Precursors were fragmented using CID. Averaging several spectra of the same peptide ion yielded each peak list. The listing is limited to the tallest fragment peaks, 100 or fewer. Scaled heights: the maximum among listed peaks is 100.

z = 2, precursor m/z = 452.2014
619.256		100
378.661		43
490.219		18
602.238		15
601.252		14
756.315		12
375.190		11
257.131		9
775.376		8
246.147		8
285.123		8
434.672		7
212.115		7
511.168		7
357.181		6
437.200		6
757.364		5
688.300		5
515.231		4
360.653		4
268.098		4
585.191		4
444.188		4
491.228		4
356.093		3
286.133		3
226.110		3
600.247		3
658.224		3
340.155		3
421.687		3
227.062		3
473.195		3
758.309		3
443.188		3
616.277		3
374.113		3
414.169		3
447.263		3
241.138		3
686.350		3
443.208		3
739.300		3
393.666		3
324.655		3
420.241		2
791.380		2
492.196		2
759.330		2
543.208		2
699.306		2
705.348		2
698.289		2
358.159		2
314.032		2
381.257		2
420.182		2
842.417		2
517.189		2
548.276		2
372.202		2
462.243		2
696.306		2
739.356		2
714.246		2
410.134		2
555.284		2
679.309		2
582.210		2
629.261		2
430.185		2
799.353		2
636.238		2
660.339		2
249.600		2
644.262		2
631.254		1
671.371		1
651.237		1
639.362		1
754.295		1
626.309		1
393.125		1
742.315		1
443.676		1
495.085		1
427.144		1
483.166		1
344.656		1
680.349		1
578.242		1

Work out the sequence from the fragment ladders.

Charge 2+ and m/z 452.2014 put the neutral mass of the precursor at 902.388 Da.

Reading the y ions from the C-terminus, with water plus a proton (19.018) as the start:
y2 246.147: +227.129 = a gap (could be A + R, or L/I + N, or Q + V, in either order)
y3 375.190: +129.043 = E
y4 490.219: +115.029 = D
y5 619.256: +129.037 = E
y6 756.315: +137.059 = H
From: last y ion; to: whole peptide (MH+); difference: 147.08 = F

b-ion ladder, read starting at the N-terminus, from a single proton (1.007):
b2 285.123: +284.116 = a gap (could be F + H, in either order)
b3 414.169: +129.046 = E
b5 658.224: +244.055 = a gap (could be D + E, in either order)
Between the last b ion and the whole peptide (MH+ - H2O): 227.16 = a gap (could be K + V, in either order)

These steps get as far as FHEDE<227.129>, leaving the gaps open.

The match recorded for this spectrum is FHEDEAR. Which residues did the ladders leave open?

227.129 = AR (calculated 227.138)
Calculated mass 902.388 Da; observed 902.388 Da.

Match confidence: secure, 98%
Labelled peaks: 246.147 is y2 | 375.190 is y3 | 490.219 is y4 | 619.256 is y5 | 756.315 is y6 | 378.661 is y6++ | 285.123 is b2 | 414.169 is b3 | 658.224 is b5 | 357.181 is y3-H2O | 358.159 is y3-NH3 | 473.195 is y4-NH3 | 601.252 is y5-H2O | 602.238 is y5-NH3 | 739.300 is y6-NH3 | 257.131 is a2 | 443.188 is p-H2O++ | 443.676 is p-NH3++ | 374.113 is internal EDE | 511.168 is internal HEDE | 491.228 is y4 isotope